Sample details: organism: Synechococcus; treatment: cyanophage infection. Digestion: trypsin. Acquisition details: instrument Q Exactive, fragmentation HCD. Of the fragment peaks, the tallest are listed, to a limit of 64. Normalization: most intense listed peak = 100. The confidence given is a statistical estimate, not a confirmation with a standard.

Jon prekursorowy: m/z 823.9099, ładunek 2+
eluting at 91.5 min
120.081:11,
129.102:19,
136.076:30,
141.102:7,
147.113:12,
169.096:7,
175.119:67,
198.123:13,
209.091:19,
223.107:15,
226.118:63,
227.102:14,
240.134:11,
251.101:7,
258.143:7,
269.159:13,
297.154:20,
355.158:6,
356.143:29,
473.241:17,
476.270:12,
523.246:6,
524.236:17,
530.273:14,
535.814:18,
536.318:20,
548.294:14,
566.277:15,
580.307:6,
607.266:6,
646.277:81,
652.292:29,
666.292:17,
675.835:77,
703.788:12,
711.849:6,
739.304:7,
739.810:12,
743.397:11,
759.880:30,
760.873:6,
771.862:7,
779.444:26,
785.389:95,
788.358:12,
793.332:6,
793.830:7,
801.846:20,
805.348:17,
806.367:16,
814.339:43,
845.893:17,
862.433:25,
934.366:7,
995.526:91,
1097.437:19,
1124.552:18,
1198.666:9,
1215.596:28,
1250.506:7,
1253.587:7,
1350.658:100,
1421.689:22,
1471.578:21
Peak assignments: y1 +R = 175.12; y5 = 473.24; y8 +PSQ = 785.39; y10 +PI = 995.53; y11 +E = 1124.55; y13 +PE = 1350.66; y13^2+ = 675.84; y14 +A = 1421.69; y15^2+ +P = 759.88; b2 +(+57.02)-AP = 226.12; b3 +A = 297.15; b5 +PE = 523.25; b6 +E = 652.29; b8 +PI = 862.43; a2 = 198.12; a3 = 269.16; internal-PA-CO = 141.10; internal-PA = 169.10; internal-PE-H2O = 209.09; internal-PE = 227.10; internal-PEE = 356.14; internal-PAPEE = 524.24; internal-PEEPI = 566.28; internal-PIPSQG = 580.31
Proposed sequence: (+57.02)-APAPEEPIPSQGPSGR (80%); or other (20%)
Neutral mass: 1645.805 Da